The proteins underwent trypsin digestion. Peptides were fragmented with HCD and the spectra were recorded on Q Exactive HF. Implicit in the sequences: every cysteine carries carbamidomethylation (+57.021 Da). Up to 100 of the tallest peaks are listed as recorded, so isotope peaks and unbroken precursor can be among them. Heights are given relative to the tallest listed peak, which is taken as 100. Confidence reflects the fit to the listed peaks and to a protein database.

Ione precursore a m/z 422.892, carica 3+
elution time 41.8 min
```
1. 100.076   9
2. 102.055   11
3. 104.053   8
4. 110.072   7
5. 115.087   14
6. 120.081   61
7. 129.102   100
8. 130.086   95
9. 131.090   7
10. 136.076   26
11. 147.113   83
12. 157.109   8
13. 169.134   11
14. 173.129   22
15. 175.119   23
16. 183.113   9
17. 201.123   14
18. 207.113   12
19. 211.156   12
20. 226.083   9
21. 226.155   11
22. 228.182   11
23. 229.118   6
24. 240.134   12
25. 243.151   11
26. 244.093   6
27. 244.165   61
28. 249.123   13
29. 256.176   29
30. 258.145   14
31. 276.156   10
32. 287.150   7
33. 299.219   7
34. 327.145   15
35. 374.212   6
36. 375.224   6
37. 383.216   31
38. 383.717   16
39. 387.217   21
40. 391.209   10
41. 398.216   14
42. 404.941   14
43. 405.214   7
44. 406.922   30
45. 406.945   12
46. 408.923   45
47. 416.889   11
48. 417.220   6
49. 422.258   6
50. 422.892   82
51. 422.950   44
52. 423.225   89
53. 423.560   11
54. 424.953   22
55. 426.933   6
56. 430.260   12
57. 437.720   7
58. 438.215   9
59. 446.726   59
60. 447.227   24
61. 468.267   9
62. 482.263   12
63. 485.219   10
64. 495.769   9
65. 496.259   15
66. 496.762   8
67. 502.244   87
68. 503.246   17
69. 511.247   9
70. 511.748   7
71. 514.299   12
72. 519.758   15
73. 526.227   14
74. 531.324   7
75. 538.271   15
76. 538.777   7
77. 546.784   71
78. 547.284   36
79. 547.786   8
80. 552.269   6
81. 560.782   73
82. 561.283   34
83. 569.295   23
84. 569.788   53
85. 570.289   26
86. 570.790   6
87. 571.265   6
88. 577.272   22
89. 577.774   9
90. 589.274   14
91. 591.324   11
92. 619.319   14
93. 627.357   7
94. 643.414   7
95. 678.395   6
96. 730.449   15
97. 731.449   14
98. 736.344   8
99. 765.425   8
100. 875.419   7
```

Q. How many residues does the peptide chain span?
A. 10 residues long.

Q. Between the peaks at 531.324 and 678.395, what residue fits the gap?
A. With a residue mass of 147.068, phenylalanine (F) matches the gap of 147.071.

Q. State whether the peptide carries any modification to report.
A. None.

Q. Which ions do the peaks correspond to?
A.
y1 +K: 147.113
y2 +E: 276.156
y3 +V: 375.224
y4 +R: 531.324
y5 +F: 678.395
y6 +S: 765.425
y6++: 383.216
b2 +RV: 256.176
b3 +M: 387.217
b4 +D: 502.244
b5 +S: 589.274
b6 +F: 736.344
b7++ +R: 446.726
b8++ +V: 496.259
b9++ +E: 560.782
y1-H2O: 129.102
y1-NH3: 130.086
y2-H2O: 258.145
y4-NH3: 514.299
y6-H2O++: 374.212
b2-NH3++: 120.081
b4-NH3: 485.219
b5-H2O: 571.265
b7-NH3: 875.419
b7-H2O++: 437.720
b7-NH3++: 438.215
b9-NH3++: 552.269
a2: 228.182
a5: 561.283
prec-H2O+++: 416.889
prec+++: 422.892
int VE-CO: 201.123
int VE: 229.118
int SFR: 391.209
immonium E: 102.055
immonium M: 104.053
y1-NH3 iso1: 131.090
y6++ iso1: 383.717
prec-H2O+++ iso1: 417.220
prec+++ iso1: 423.225
prec+++ iso2: 423.560
b7++ iso1: 447.227
b8++ iso1: 496.762
b4 iso1: 503.246

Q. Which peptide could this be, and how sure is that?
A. RVMDSFRVEK
Est. probability: 0.99
Other possibilities: none

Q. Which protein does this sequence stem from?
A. PsbP domain-containing protein 1, chloroplastic (PPD1, O23403, Arabidopsis thaliana), residues 277 to 286.

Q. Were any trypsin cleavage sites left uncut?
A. Uncut after R1 and R7; total 2.